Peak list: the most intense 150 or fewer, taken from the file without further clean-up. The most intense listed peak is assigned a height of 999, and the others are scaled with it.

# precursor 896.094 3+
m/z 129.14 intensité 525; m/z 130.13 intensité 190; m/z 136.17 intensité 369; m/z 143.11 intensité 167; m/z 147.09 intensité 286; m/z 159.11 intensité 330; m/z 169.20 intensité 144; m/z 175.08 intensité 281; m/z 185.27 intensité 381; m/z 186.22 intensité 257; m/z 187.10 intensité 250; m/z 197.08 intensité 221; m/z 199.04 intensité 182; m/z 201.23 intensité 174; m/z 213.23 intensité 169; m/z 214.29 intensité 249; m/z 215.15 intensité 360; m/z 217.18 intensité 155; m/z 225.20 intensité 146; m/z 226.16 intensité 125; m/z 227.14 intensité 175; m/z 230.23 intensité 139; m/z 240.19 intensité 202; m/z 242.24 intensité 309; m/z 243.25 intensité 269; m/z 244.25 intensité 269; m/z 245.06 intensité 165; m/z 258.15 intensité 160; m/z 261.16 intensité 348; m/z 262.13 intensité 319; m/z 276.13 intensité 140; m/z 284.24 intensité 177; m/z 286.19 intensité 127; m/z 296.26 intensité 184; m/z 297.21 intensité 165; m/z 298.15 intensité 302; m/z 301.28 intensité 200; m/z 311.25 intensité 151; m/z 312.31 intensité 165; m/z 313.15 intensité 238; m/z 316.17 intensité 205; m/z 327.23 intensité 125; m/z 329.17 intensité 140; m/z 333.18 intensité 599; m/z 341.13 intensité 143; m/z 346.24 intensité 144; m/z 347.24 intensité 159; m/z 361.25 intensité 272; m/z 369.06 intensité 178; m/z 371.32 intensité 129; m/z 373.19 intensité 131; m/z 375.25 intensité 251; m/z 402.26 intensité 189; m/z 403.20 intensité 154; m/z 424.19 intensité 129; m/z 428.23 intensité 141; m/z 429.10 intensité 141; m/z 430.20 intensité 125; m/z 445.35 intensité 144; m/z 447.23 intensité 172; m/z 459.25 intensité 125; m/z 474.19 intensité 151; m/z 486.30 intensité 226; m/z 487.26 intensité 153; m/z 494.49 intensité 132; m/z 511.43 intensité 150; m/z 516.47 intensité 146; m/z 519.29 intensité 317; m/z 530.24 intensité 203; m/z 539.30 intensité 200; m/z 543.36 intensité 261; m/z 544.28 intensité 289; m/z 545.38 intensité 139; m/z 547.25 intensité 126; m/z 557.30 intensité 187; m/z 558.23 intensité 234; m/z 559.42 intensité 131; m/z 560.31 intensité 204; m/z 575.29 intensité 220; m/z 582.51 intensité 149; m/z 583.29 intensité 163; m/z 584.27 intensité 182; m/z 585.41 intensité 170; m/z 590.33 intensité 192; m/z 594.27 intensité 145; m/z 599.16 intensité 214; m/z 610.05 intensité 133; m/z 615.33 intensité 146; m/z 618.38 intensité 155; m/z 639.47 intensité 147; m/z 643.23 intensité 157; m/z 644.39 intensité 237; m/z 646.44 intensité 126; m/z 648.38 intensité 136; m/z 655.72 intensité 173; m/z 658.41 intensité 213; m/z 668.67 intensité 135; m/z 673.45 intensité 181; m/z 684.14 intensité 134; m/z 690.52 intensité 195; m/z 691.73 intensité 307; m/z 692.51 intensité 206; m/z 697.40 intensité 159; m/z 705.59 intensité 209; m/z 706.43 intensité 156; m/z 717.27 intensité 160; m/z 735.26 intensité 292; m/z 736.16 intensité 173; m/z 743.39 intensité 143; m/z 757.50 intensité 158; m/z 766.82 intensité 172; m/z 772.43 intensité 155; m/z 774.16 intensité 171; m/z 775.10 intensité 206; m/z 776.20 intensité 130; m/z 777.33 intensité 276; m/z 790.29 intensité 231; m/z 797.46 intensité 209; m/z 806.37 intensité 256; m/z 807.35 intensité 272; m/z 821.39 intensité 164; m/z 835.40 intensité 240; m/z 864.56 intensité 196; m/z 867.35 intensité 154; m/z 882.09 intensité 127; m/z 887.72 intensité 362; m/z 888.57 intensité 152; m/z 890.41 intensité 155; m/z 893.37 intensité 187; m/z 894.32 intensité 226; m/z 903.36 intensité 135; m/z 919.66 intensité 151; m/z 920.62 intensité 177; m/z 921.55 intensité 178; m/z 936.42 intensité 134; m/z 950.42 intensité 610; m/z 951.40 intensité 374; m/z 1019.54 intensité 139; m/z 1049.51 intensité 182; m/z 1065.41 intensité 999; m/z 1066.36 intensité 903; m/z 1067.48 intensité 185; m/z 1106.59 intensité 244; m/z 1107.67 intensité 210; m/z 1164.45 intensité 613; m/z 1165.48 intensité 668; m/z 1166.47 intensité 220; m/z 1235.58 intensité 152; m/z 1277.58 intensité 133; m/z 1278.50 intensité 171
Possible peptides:
1. IEKDWYTLM[Oxidation]NVIVN[Deamidated]GSASEADSAR (firm, 98%)
Intensity explained: 22%
Fragment assignments: 136.17 [Imm-Y]; 159.11 [Imm-W]; 175.08 [y1]; 215.15 [a2]; 316.17 [y3-NH3]; 333.18 [y3]; 486.30 [b4]; 519.29 [y5]; 639.47 [y13++]; 717.27 [y7-H2O]; 735.26 [y7]; 736.16 [y7 isotope]; 806.37 [y8]; 835.40 [b6]; 893.37 [y9]; 936.42 [b7]; 950.42 [y10]; 951.40 [y10 isotope]; 1049.51 [b8]; 1065.41 [y11]; 1164.45 [y12]; 1277.58 [y13]

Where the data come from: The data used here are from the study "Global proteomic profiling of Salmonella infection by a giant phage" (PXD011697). Sample: Salmonella phage SPN3US. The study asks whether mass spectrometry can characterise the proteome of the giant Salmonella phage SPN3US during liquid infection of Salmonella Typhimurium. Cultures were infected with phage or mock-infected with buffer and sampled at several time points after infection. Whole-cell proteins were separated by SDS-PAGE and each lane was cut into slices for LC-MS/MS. Recorded for this sample: material: cells; medium: M9CA medium with glucose. Proteins were digested with trypsin. Note that the instrument was Orbitrap Fusion Lumos. Expect fragment mass errors of up to 0.5 m/z.